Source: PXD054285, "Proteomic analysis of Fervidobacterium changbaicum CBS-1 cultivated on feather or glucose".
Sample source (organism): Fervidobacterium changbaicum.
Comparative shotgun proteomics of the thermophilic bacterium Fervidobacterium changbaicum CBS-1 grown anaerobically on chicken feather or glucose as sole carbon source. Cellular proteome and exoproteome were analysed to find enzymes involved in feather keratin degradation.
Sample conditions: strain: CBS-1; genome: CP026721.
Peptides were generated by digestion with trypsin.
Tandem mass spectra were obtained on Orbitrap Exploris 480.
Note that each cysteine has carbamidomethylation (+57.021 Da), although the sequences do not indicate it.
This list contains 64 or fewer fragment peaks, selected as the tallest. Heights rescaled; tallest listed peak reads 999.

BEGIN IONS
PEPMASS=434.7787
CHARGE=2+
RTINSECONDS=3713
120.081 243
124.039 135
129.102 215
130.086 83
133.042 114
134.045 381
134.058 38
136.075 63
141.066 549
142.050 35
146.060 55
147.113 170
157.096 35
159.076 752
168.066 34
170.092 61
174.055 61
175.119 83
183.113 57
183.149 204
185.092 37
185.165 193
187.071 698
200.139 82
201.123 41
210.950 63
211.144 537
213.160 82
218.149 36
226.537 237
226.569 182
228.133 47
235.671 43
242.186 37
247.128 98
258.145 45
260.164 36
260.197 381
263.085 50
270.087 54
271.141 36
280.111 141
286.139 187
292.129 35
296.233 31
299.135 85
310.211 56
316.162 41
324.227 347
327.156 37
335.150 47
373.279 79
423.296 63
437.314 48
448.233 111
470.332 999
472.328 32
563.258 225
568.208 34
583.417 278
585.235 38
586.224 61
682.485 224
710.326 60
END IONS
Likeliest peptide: GEVIPLIK, probability 99%
Theoretical neutral mass: 867.5430 Da; Matched intensity: 59%; Bonds covered: 6 of 7; From protein: Chemotaxis protein CheA (CBS1_00375, A0ABX5QPM3); Protein positions: 593-600; Organism: Fervidobacterium changbaicum; Precursor neutral mass: 867.543 Da
Assigned peaks: {"129.10": "y1-18", "130.09": "y1-17", "147.11": "y1", "159.08": "a2", "183.15": "internal-IP-28", "185.17": "internal-VI-28", "187.07": "b2", "211.14": "internal-IP", "213.16": "internal-VI", "235.67": "y4^2", "242.19": "y2-18", "258.15": "a3", "260.20": "y2", "286.14": "b3", "310.21": "internal-VIP", "324.23": "internal-IPL", "373.28": "y3", "423.30": "internal-VIPL", "437.31": "internal-IPLI", "470.33": "y4", "583.42": "y5", "682.49": "y6"}